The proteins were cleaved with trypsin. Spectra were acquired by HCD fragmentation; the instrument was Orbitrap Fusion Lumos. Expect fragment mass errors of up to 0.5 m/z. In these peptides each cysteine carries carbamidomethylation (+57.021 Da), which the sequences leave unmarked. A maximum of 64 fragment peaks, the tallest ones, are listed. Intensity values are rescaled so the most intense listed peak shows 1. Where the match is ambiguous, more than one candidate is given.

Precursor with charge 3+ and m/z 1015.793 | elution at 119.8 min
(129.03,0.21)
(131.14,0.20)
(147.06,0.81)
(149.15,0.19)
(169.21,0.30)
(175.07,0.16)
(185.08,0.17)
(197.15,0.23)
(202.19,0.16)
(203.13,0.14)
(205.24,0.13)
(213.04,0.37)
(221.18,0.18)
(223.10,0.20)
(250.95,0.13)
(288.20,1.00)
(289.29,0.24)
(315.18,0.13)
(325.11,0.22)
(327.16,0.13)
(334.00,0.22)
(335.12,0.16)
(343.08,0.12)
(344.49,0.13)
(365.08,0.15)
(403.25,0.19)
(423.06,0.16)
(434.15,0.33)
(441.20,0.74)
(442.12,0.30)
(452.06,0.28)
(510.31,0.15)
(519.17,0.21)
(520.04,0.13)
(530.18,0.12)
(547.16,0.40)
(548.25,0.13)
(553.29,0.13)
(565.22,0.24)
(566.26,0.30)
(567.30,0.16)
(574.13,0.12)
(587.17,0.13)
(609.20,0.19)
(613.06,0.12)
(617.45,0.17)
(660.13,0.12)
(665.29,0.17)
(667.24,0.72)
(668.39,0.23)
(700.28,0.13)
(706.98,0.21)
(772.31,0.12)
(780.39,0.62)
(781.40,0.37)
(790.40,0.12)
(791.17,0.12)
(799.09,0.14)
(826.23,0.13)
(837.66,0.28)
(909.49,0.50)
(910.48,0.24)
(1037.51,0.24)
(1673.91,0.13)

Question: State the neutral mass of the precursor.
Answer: 3044.357 Da, which is the difference m/z − 1.00728 multiplied by 3.

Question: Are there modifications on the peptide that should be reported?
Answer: Negative.

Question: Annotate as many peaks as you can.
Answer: y1 175.07 | y2 288.20 | y3 403.25 | y3(2+) 202.19 | y4 566.26 | y5 667.24 | y6 780.39 | y7 909.49 | y8 1037.51 | y8(2+) 519.17 | y10(2+) 617.45 | y14 1673.91 | y14(2+) 837.66 | b2 250.95 | b3 365.08 | b4 452.06 | b5 565.22 | b7 826.23 | b4-18 434.15 | b5-18 547.16 | a2 223.10 | y5+i 668.39 | y6+i 781.40 | y7+i 910.48

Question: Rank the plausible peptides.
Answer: SYNSICTTSNDEPDLDPVQELTYDLR (secure, 99%)

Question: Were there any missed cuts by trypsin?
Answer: It has none.